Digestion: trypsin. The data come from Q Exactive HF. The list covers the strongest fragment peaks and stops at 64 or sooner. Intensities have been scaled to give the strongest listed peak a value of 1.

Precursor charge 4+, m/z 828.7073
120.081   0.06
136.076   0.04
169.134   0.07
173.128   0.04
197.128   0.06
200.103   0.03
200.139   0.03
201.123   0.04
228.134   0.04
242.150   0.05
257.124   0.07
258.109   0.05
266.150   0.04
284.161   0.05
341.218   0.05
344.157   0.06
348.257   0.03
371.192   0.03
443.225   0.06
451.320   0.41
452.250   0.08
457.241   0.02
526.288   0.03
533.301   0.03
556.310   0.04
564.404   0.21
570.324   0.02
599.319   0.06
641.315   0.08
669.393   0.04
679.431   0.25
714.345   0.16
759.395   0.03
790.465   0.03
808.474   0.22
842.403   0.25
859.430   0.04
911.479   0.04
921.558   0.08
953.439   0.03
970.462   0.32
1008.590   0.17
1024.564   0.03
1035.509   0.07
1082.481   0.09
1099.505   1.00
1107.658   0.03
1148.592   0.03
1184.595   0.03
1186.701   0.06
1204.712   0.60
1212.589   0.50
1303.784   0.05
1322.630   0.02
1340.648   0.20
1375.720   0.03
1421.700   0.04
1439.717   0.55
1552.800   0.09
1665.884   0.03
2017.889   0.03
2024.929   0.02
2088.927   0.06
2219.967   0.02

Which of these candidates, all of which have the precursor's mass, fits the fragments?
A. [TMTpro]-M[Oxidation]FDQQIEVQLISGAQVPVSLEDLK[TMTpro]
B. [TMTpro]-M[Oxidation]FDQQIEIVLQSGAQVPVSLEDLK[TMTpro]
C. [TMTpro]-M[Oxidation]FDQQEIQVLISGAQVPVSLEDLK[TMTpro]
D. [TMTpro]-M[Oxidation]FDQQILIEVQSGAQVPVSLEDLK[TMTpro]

Answer: C
Matched ions (b and y): 18 for A, 16 for B, 20 for C and 15 for D.

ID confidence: secure
Peak identities:
y(1) 451.320
y(2) 564.404
y(3) 679.431
y(4) 808.474
y(5) 921.558
y(6) 1008.590
y(7) 1107.658
y(8) 1204.712
y(9) 1303.784
b(1) 452.250
b(2) 599.319
b(3) 714.345
b(4) 842.403
b(5) 970.462
b(6) 1099.505
b(7) 1212.589
b(8) 1340.648
b(9) 1439.717
b(10) 1552.800
b(11) 1665.884
y(4)-H2O 790.465
y(8)-H2O 1186.701
b(5)-NH3 953.439
b(6)-CH4SO 1035.509
b(6)-NH3 1082.481
b(7)-CH4SO 1148.592
b(8)-H2O 1322.630
b(9)-CH4SO 1375.720
b(9)-H2O 1421.700
a(7) 1184.595
internal VP-CO 169.134
internal IS-CO 173.128
internal VP 197.128
internal AQ 200.103
internal QV-CO 200.139
internal IS 201.123
internal QV 228.134
internal IQ 242.150
internal QQ 257.124
internal QE 258.109
internal PVS-H2O 266.150
internal PVS 284.161
internal IQV 341.218
internal SGAQ 344.157
internal QEI 371.192
internal PVSLE 526.288
internal PVSLED 641.315
imm. F 120.081